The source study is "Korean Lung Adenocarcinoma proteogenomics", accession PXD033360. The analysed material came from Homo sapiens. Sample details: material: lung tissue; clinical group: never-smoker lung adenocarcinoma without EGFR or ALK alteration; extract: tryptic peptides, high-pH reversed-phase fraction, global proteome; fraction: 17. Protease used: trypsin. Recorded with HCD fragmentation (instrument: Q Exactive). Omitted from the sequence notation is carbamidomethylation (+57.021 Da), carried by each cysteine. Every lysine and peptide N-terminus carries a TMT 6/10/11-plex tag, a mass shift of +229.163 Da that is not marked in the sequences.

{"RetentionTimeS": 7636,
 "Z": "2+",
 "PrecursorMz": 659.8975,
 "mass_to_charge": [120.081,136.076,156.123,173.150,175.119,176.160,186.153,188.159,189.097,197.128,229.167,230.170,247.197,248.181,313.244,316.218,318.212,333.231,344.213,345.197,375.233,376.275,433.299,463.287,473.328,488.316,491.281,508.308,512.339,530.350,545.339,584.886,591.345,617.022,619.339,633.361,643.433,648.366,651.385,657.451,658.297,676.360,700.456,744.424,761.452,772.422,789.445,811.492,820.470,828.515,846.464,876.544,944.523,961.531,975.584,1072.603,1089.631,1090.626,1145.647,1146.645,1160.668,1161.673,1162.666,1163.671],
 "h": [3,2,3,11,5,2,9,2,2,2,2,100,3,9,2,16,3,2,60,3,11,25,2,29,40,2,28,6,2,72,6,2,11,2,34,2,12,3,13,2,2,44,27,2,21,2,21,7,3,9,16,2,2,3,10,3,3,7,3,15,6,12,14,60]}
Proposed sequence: NFQGIGPK - 99%
Chemical formula: C55[13C]8H101N13[15N]2O15
Theoretical neutral mass: 1317.7811 Da
Error: -0.5 ppm
Intensity explained: 72%
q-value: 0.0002
Organism: Homo sapiens
Precursor neutral mass: 1317.780 Da
Peak labels:
230.170 whole tag
530.350 y(3)+
344.213 b(1)+
676.360 b(4)+
473.328 y(2)+
619.339 b(3)+
463.287 a(2)+
491.281 b(2)+
700.456 y(5)+
376.275 y(1)+
761.452 a(5)+
789.445 b(5)+
316.218 a(1)+
846.464 b(6)+
651.385 prec-NH3++
643.433 y(4)+
591.345 a(3)+
975.584 y(7)+
828.515 y(6)+
811.492 y(6)-NH3+
120.081 imm(F)
648.366 a(4)+
512.339 y(3)-H2O+
772.422 b(5)-NH3+